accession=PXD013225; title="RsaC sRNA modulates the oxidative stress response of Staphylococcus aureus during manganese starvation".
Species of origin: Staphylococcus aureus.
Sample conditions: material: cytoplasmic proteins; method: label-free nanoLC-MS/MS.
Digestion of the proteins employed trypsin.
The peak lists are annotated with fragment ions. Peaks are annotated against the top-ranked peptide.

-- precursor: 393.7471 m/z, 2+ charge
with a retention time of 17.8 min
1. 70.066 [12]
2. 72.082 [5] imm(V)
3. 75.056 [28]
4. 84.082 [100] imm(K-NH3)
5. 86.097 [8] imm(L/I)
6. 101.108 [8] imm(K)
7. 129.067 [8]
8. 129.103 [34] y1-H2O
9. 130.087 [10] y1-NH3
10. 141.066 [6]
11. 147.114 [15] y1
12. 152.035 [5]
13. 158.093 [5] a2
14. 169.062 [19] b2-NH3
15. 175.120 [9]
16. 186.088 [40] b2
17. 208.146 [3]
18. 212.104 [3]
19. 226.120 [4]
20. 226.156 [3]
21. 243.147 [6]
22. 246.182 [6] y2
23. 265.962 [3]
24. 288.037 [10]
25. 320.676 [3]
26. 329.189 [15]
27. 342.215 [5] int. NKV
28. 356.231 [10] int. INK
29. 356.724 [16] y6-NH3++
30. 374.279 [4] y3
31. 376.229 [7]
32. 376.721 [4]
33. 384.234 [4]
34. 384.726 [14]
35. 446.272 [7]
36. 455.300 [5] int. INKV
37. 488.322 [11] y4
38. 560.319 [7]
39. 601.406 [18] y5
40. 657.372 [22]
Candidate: GQINKVK
Assignment confidence: confident, 99%
Modified residues: none
Molecular formula: C34H63N11O10
Mass error: +4.7 ppm
Intensity explained: 64%
Bonds covered: 5 of 6
Protein match: Large ribosomal subunit protein uL30 (rpmD, P0A0F9)
Position in protein: 45-51
Order not fixed by the main ion series: G1-Q2